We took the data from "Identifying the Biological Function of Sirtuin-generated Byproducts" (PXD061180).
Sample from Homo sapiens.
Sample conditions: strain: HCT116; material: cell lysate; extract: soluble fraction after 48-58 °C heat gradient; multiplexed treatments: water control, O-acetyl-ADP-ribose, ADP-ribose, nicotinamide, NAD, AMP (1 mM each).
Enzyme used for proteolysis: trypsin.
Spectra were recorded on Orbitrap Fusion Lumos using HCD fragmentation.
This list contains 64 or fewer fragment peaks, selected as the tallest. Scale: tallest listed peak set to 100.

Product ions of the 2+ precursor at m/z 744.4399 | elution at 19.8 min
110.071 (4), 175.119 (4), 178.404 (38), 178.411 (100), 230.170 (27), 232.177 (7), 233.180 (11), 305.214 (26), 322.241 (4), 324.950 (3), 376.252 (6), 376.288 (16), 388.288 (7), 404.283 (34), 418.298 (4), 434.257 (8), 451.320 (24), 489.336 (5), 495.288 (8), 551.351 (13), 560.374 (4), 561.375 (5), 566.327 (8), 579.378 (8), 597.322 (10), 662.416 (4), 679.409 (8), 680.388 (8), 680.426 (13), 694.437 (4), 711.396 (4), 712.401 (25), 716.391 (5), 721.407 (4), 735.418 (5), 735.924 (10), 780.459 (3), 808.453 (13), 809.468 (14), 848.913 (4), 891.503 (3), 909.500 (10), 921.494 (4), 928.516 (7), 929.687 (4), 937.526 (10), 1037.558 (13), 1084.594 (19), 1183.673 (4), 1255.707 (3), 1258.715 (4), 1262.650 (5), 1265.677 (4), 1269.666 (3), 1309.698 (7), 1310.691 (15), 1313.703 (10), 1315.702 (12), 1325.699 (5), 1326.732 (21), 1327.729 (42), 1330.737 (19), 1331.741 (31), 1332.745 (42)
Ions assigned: 451.320 y1 +K[TMTpro], 579.378 y2 +Q, 680.426 y3 +T, 809.468 y4 +E, 937.526 y5 +Q, 1084.594 y6 +F, 404.283 b1 +[TMTpro]-V, 551.351 b2 +F, 679.409 b3 +Q, 808.453 b4 +E, 909.500 b5 +T, 1037.558 b6 +Q, 662.416 y3-H2O, 376.288 a1, 780.459 a4, 735.924 prec-NH3^2+, 305.214 whole tag
Proposed peptide: [TMTpro]-VFQETQK[TMTpro] - 0.99
Mods: a TMTpro tag on the N-terminus and a TMTpro tag on K7 | Formula: C55[13C]14H112N12[15N]4O19 | Explained intensity: 30% | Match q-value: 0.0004 | Source protein: Small ribosomal subunit protein uS15m (MRPS15, P82914) | Position in protein: 213-219 | Observed mass: 1486.865 Da